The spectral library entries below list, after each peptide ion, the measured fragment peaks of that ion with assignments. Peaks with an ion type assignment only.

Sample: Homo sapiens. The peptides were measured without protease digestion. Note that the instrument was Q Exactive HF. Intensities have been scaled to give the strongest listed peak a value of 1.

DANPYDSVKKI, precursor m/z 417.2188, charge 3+
* 87.0560|0.26 (imm N)
* 88.0400|0.21 (a1+)
* 132.1021|0.13 (y1+)
* 136.0759|0.26 (imm Y)
* 159.0765|1.00 (a2+)
* 187.0716|0.29 (b2+)
* 260.1968|0.13 (y2+)
* 376.1501|0.17 (int PYD)
* 388.2917|0.14 (y3+)
* 574.3928|0.09 (y5+)
* 689.4201|0.17 (y6+)
* 852.4833|0.21 (y7+)
Est. probability: 0.99

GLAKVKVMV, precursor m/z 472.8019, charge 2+
* 72.0816|0.40 (imm V)
* 84.0815|0.12 (imm K-NH3)
* 86.0971|1.00 (imm L/I)
* 104.0533|0.34 (imm M)
* 118.0867|0.10 (y1+)
* 143.1181|0.74 (a2+)
* 171.1132|0.27 (b2+)
* 200.1397|0.17 (int AK)
* 228.1707|0.10 (int KV)
* 249.1268|0.15 (y2+)
* 339.7370|0.06 (b7-H2O++)
* 348.7433|0.04 (b7++)
* 451.3028|0.04 (b5-H2O+)
* 469.3141|0.15 (b5+)
* 476.2921|0.04 (y4+)
* 575.3586|0.14 (y5+)
* 696.4828|0.06 (b7+)
* 774.4966|0.15 (y7+)
Est. probability: 0.99

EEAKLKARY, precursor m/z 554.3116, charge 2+
* 84.0451|0.07 (imm E-H2O)
* 84.0816|0.29 (imm K-NH3)
* 86.0971|0.09 (imm L/I)
* 102.0554|0.16 (a1+)
* 136.0758|0.29 (imm Y)
* 231.0976|0.19 (a2+)
* 259.0922|0.08 (b2+)
* 381.2386|0.05 (y6-NH3++)
* 389.7502|0.19 (y6++)
* 409.2201|0.26 (y3+)
* 537.3145|0.40 (y4+)
* 650.3983|0.93 (y5+)
* 778.4962|0.14 (y6+)
* 849.5284|0.66 (y7+)
* 926.5414|0.18 (b8+)
* 1107.6194|1.00 (p+)
Est. probability: 0.99

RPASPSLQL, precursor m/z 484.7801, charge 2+
* 70.0660|0.13 (imm P)
* 84.0452|0.15 (imm Q-NH3)
* 86.0973|1.00 (imm L/I)
* 101.0717|0.26 (imm Q)
* 132.1023|0.21 (y1+)
* 242.1505|0.33 (y2-H2O+)
* 243.1346|0.19 (y2-NH3+)
* 260.1611|0.07 (y2+)
* 289.6560|0.06 (b6-H2O++)
* 412.2285|0.11 (b4+)
* 419.2333|0.04 (b8++)
* 578.3063|0.53 (b6-H2O+)
* 596.3171|0.72 (b6+)
* 681.4067|0.40 (a7+)
* 691.3895|0.11 (b7-H2O+)
* 709.4016|0.55 (b7+)
* 837.4631|0.17 (b8+)
Est. probability: 0.99

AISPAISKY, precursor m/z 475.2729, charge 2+
* 70.0660|0.57 (imm P)
* 84.0816|0.11 (imm K-NH3)
* 86.0972|1.00 (imm L/I)
* 136.0759|0.14 (imm Y)
* 157.1340|0.65 (a2+)
* 182.0815|0.11 (y1+)
* 185.1289|0.27 (b2+)
* 256.1295|0.12 (int SPA)
* 272.1619|0.07 (b3+)
* 397.2090|0.12 (y3+)
* 678.3885|0.48 (y6+)
* 765.4108|0.10 (y7+)
Est. probability: 0.95